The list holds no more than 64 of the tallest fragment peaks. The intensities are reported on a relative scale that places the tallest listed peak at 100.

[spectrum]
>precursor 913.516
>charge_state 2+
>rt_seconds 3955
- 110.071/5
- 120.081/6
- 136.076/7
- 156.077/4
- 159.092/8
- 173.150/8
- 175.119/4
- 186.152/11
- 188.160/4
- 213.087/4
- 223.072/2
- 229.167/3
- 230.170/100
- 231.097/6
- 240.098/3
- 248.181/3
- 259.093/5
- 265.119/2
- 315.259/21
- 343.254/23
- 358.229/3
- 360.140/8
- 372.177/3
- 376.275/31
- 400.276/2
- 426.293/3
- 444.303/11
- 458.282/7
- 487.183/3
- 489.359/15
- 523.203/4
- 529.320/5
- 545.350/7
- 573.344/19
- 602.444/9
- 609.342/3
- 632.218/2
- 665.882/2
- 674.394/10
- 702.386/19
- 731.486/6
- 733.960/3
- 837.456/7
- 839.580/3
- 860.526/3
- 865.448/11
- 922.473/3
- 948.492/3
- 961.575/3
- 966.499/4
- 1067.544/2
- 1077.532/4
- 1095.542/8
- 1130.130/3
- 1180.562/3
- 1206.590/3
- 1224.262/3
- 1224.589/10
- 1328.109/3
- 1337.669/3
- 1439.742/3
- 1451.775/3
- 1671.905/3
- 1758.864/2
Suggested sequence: [TMT6plex]-LTEEYTEELLK[TMT6plex] [99%]
Modifications: a TMT 6/10/11-plex tag on the N-terminus and a TMT 6/10/11-plex tag on K11 | Theoretical neutral mass: 1825.0126 Da | Matched intensity: 75% | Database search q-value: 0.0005 | Source protein: CBM20 domain-containing protein (KIW84_066600, A0A9D4WIK2) | Observed mass: 1825.017 Da | Stretches of unproven order: none
Assigned peaks:
ion	m/z
immonium Y	136.076
internal TE-H2O	213.087
tag ion	230.170
internal TE	231.097
internal EE	259.093
internal YT	265.119
a1	315.259
b1	343.254
internal TEE	360.140
internal EEL	372.177
y1	376.275
b2-H2O	426.293
b2	444.303
y2	489.359
internal TEEY	523.203
a3	545.350
b3	573.344
y3	602.444
a4	674.394
b4	702.386
y4	731.486
a5	837.456
y5	860.526
b5	865.448
b6-H2O	948.492
y6	961.575
b6	966.499
a7	1067.544
b7-H2O	1077.532
b7	1095.542
b8	1224.589
b9	1337.669

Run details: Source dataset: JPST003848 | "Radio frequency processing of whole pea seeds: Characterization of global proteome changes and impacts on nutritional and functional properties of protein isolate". Sample: Lathyrus oleraceus subsp. oleraceus. The sample: material: seed protein isolate. Proteins were subjected to digestion with trypsin. The instrument in this experiment was Q Exactive; ions were fragmented by HCD.